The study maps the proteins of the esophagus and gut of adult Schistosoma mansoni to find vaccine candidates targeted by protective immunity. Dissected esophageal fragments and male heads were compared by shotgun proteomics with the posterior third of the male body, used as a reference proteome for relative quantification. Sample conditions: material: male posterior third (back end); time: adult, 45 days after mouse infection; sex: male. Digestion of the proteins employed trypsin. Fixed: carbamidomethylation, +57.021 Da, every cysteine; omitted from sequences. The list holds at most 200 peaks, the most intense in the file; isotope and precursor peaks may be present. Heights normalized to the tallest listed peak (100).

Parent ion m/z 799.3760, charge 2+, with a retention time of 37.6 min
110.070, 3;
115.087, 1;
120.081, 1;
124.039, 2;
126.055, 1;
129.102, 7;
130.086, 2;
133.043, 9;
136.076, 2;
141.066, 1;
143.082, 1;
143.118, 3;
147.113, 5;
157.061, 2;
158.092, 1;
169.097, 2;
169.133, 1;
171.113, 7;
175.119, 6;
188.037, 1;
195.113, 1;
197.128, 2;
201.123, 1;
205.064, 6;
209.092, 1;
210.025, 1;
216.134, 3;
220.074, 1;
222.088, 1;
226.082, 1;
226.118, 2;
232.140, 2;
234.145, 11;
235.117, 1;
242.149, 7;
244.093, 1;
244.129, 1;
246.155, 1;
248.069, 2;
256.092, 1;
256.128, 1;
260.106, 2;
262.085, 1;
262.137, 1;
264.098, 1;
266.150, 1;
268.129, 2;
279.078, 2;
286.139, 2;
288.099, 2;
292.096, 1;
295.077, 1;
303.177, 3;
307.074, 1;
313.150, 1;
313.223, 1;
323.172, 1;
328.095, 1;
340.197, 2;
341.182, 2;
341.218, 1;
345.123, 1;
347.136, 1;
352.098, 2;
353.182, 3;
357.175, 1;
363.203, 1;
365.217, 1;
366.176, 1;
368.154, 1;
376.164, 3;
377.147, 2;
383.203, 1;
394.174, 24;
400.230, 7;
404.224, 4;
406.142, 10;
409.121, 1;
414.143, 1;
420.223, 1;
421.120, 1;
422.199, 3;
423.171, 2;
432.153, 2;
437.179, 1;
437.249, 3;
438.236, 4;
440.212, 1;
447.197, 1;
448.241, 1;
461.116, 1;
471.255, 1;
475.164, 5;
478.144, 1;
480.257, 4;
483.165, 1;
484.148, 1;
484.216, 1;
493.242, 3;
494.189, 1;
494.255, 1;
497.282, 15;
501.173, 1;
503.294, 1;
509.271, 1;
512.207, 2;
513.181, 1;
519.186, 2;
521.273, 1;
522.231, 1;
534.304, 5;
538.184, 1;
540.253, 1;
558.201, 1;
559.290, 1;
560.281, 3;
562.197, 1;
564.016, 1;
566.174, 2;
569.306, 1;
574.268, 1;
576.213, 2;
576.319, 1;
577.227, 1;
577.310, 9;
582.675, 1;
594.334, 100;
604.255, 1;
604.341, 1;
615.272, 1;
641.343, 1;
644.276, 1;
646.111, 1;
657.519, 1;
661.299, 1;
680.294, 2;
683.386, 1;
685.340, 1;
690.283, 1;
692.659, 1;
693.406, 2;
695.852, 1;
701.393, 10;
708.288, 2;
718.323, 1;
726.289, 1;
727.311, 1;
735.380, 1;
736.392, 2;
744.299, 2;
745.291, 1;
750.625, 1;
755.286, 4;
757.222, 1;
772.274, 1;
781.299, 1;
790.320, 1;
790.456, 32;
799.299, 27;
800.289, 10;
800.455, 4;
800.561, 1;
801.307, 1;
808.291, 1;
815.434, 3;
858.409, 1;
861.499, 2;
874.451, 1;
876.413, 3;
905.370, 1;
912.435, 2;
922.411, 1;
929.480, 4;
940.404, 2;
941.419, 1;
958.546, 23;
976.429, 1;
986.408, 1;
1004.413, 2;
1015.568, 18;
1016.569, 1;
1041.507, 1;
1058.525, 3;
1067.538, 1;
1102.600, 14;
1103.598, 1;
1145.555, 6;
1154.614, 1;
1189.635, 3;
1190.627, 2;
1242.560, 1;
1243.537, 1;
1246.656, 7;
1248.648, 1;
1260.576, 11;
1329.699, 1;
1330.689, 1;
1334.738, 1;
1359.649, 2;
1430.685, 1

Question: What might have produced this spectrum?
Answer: {"GM(+15.99)M(+15.99)GSSGPAPVPPPAGR": "99%"}

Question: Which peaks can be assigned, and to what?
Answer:
141.066 b_2-CH4SO
158.092 y_1-NH3
169.097 internal-PA
169.133 internal-PV-CO
175.119 y_1
195.113 internal-PP
197.128 internal-PV
205.064 b_2
226.118 internal-GPA
232.140 y_2
266.150 internal-PAP
288.099 b_3-CH4SO
292.096 internal-M(+15.99)GS
295.077 internal-M(+15.99)M(+15.99)
303.177 y_3
313.150 internal-SGPA
323.172 internal-GPAP
345.123 b_4-CH4SO
352.098 b_3
363.203 internal-PPPA
365.217 internal-PAPV
383.203 y_4-NH3
400.230 y_4
409.121 b_4
420.223 internal-PPPAG
432.153 b_5-CH4SO
478.144 b_5-H2O
480.257 y_5-NH3
497.282 y_5
519.186 b_6-CH4SO
577.310 y_6-NH3
594.334 y_6
693.406 y_7
744.299 b_9-CH4SO
790.456 y_8
808.291 b_9
861.499 y_9
958.546 y_10
976.429 a_11
986.408 b_11-H2O
1004.413 b_11
1015.568 y_11
1016.569 y_11 M+1
1102.600 y_12
1103.598 y_12 M+1
1189.635 y_13
1246.656 y_14
1329.699 y_15-CH4SO